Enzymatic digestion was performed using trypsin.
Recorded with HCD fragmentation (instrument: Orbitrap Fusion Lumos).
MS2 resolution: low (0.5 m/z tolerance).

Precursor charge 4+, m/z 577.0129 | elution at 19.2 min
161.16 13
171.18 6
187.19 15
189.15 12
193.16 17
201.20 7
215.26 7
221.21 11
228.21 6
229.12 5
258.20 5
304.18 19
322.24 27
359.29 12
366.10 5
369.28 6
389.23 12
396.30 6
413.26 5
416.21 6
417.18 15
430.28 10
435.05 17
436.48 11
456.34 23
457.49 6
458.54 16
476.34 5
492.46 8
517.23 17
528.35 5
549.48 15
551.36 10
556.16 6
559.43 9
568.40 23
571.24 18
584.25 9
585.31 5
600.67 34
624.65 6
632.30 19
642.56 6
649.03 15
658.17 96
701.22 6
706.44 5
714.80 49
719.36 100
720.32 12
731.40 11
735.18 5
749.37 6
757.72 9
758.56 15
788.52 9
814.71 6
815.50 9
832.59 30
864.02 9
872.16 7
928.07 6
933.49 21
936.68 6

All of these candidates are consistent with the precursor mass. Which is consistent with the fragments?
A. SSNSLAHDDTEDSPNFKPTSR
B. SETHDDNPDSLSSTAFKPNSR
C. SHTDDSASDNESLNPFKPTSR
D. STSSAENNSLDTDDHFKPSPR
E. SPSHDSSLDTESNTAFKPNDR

(D)

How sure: 99%
Assignments: y3 at 359.29 | y4 at 456.34 | y5 at 584.25 | y6 at 731.40 | y7^2 at 435.05 | y8^2 at 492.46 | y10^2 at 600.67 | y11^2 at 658.17 | y12^2 at 714.80 | y15^2 at 872.16 | y16^2 at 936.68 | b2 at 189.15 | b14^2 at 719.36 | b2-H2O at 171.18 | b3-H2O at 258.20 | b5-H2O at 416.21 | a2 at 161.16 | y4+i at 457.49